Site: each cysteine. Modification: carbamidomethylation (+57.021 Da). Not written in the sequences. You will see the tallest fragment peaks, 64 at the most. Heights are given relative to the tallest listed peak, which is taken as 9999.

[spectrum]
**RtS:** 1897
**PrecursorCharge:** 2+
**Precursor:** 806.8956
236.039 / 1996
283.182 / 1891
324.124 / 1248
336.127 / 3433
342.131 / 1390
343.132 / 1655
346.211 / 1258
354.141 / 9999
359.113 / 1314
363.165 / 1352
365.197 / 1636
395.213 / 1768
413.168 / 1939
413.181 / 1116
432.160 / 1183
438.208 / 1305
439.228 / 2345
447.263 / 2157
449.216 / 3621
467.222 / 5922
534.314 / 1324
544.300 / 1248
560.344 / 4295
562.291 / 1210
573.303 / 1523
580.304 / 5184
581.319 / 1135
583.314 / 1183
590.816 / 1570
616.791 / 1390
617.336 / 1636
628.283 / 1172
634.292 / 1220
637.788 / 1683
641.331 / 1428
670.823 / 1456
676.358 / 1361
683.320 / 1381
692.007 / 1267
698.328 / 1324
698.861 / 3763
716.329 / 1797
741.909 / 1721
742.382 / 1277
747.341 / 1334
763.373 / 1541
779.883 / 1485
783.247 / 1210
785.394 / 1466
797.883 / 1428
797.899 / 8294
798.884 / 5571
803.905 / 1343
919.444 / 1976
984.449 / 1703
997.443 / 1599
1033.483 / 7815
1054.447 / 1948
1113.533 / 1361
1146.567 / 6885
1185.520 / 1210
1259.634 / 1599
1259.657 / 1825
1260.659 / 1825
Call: ESHLLNDEDLTQAK [0.99]
Modifications: none
Chemical formula: C67H109N19O27
Precursor mass error: +1.6 ppm
Share of listed intensity explained: 47%
Cleavages seen: 10 of 13
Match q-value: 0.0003
Protein match: Myosin phosphatase Rho-interacting protein (MPRIP, Q6WCQ1)
Protein's organism: Homo sapiens
Order not fixed by the main ion series: D7-D9, A13-K14
Peak assignments: b3-H2O = 336.127, y3 = 346.211, b3 = 354.141, y4 = 447.263, b4-H2O = 449.216, b4 = 467.222, y5 = 560.344, b5-H2O = 562.291, b5 = 580.304, b11(2+) = 634.292, b6-H2O = 676.358, b12(2+) = 698.328, y12(2+) = 698.861, y13(2+) = 742.382, p-H2O(2+) = 797.883, y8 = 919.444, y9 = 1033.483, y10 = 1146.567, y11 = 1259.657, y11 13C = 1260.659

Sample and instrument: Species sampled: Homo sapiens. Recorded for this sample: strain: FreeStyle 293-F; material: cells; treatment: vehicle (DMSO); time: 10 min. The digest was prepared with trypsin.